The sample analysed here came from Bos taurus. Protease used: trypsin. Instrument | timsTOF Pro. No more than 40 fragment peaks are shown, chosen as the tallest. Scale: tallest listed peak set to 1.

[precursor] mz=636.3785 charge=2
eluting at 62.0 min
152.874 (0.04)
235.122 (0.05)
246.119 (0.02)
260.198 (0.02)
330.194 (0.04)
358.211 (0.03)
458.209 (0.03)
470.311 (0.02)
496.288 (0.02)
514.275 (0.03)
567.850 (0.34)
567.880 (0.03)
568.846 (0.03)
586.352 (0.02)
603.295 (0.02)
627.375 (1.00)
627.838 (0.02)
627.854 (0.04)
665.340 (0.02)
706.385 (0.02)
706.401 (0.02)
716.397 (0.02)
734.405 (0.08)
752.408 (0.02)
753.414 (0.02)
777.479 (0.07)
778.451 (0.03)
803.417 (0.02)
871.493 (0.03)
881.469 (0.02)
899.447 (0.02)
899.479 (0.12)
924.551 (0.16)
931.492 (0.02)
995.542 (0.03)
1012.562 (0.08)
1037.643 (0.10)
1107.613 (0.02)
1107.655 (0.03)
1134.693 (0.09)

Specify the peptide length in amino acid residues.
Residue count: 11.

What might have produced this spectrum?
HPIFGSLFIIK
How sure: 0.99

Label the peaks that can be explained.
b2 = 235.122, y2 = 260.198, b3-H2O = 330.194, PIF internal = 358.211, y10^2 = 567.850, precursor-H2O^2 = 627.375, b7-H2O = 734.405, b7 = 752.408, y7 = 777.479, b8-H2O = 881.469, b8 = 899.479, y8 = 924.551, b9 = 1012.562, y9 = 1037.643, y10 = 1134.693